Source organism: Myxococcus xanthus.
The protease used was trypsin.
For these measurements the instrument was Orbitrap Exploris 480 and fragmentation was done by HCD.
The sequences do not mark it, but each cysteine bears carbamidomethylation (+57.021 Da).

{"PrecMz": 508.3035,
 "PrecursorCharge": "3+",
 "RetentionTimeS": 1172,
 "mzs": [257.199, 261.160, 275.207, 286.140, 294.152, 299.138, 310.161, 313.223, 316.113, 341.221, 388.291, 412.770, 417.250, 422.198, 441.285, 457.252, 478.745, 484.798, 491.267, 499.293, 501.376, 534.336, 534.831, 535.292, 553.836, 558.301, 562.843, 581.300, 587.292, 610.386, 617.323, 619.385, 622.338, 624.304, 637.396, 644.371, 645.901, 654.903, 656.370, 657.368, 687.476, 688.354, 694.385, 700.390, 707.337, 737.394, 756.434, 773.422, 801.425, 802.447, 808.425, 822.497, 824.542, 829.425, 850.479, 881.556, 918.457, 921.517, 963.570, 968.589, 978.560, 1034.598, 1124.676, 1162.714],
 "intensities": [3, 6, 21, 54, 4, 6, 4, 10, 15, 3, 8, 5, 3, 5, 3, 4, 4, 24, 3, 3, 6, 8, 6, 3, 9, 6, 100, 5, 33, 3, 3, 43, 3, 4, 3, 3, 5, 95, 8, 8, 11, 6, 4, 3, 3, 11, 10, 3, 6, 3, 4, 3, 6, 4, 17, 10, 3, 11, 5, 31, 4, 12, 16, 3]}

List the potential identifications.
DVAIGVSGHSVIIKK
Probability: 99%

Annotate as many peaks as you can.
mz,ion
257.199,y2-H2O
275.207,y2
286.140,b3
341.221,internal-VAIG
388.291,y3
412.770,y7 2+
441.285,y8 2+
484.798,y9 2+
501.376,y4
534.336,y10 2+
553.836,y11-H2O 2+
562.843,y11 2+
619.385,y12 2+
645.901,y13-H2O 2+
654.903,y13 2+
687.476,y6
824.542,y7
881.556,y8
968.589,y9
1124.676,y11

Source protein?
Pilus assembly protein PilM (BHS09_28900, A0AAE6G4R3), residues 76 to 90 (shared; other genes: 1).

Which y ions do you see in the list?
y2, y3, y4, y6, y7, y8, y9, y10, y11, y12 and y13.

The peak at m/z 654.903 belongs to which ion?
Ion y13 2+ is the peak at m/z 654.903: the last 13 residues (AIGVSGHSVIIKK), charge 2+.

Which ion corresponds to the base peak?
The m/z 562.843 peak is y11 2+, meaning the last 11 residues (GVSGHSVIIKK), charge 2+.